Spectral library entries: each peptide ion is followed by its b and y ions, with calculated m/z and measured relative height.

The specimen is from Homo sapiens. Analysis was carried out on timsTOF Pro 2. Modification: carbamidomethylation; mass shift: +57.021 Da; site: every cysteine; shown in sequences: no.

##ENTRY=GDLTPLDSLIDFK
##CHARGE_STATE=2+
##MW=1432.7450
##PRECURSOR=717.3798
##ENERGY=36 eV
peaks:
286.140: 69.3 b3
294.181: 49.6 y2
387.187: 96.8 b4
409.208: 48.8 y3
522.292: 69.3 y4
597.324: 74.0 b6
635.376: 51.2 y5
712.351: 48.8 b7
722.408: 40.9 y6
837.435: 53.6 y7
950.519: 33.1 y8
1047.572: 100.0 y9
1148.620: 50.4 y10

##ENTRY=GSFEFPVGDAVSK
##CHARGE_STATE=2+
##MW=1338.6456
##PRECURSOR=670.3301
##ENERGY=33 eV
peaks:
234.145: 12.5 y2
292.129: 11.7 b3
333.213: 10.0 y3
404.250: 8.2 y4
421.172: 25.4 b4
519.277: 8.6 y5
568.240: 11.8 b5
576.299: 16.7 y6
665.293: 9.9 b6
675.367: 13.3 y7
764.361: 9.9 b7
772.420: 100.0 y8
919.488: 29.4 y9
1007.447: 9.3 b10
1048.531: 13.6 y10

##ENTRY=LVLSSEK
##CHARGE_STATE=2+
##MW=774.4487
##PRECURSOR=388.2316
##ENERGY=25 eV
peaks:
276.155: 6.2 y2
363.187: 13.2 y3
450.219: 26.2 y4
563.304: 100.0 y5
662.372: 22.0 y6

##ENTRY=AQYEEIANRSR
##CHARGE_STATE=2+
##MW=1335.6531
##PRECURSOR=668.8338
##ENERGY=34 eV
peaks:
621.251: 71.6 b5
716.416: 53.9 y6
734.336: 50.0 b6
845.459: 55.9 y7
974.501: 100.0 y8
1075.517: 79.4 b9
1137.565: 21.6 y9
1162.549: 24.5 b10

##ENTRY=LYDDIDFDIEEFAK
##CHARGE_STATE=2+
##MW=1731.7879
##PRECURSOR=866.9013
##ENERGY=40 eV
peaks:
277.155: 22.8 b2
365.218: 28.1 y3
392.182: 19.8 b3
494.261: 25.8 y4
507.209: 100.0 b4
620.293: 15.6 b5
623.304: 27.5 y5
735.320: 31.7 b6
736.388: 26.3 y6
851.415: 44.3 y7
882.388: 47.3 b7
997.415: 28.7 b8
998.483: 21.6 y8
1110.499: 13.2 b9
1113.510: 76.7 y9
1226.594: 6.6 y10
1341.621: 27.0 y11
1456.648: 18.6 y12
1515.653: 18.6 b12

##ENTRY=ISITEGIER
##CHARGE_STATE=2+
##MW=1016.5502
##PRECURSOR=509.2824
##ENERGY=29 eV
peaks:
417.246: 15.5 y3
474.267: 42.7 y4
603.310: 31.4 y5
704.357: 100.0 y6
714.403: 11.3 b7
817.441: 79.3 y7
843.446: 14.6 b8
904.473: 67.6 y8

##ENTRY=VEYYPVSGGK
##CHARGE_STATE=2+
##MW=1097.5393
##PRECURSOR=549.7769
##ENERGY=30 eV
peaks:
229.118: 29.2 b2
348.188: 21.8 y4
392.182: 32.3 b3
447.256: 8.9 y5
544.309: 100.0 y6
652.298: 10.9 b5
707.372: 37.7 y7
870.436: 32.7 y8
999.478: 8.9 y9

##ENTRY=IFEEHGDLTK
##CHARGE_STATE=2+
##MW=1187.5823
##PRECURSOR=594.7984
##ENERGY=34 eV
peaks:
248.160: 39.7 y2
261.160: 85.8 b2
361.245: 41.8 y3
390.202: 35.4 b3
476.271: 56.7 y4
519.245: 22.7 b4
533.293: 100.0 y5
656.304: 39.7 b5
670.352: 63.1 y6
713.325: 36.9 b6
799.394: 98.6 y7
828.352: 30.5 b7
928.437: 70.2 y8
941.436: 18.4 b8
1042.484: 31.2 b9
1075.505: 69.5 y9

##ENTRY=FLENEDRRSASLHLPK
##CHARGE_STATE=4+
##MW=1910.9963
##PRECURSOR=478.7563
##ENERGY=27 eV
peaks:
244.166: 60.5 y2
261.160: 25.9 b2
357.250: 37.3 y3
390.202: 26.3 b3
494.309: 31.2 y4
504.801: 42.1 y9^2+
530.762: 26.3 b8^2+
582.852: 45.6 y10^2+
607.393: 15.4 y5
609.797: 26.3 b10^2+
633.288: 28.1 b5
653.313: 100.0 b11^2+
694.425: 9.2 y6
709.855: 76.8 b12^2+
748.315: 23.7 b6
761.908: 43.4 y13^2+
765.462: 14.5 y7
778.384: 31.6 b13^2+
852.494: 22.4 y8
904.416: 11.4 b7
1305.618: 14.9 b11
1418.702: 4.4 b12

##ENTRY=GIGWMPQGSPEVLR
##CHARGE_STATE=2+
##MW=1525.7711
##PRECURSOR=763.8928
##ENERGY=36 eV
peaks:
288.203: 30.3 y2
387.271: 19.9 y3
414.214: 13.5 b4
516.314: 7.4 y4
545.254: 33.2 b5
613.367: 31.9 y5
642.307: 24.2 b6
700.399: 12.0 y6
757.420: 10.7 y7
770.365: 11.2 b7
827.387: 12.2 b8
885.479: 28.1 y8
914.419: 16.1 b9
982.532: 100.0 y9
1011.472: 12.2 b10
1113.572: 16.6 y10
1239.583: 17.1 b12
1356.673: 21.2 y12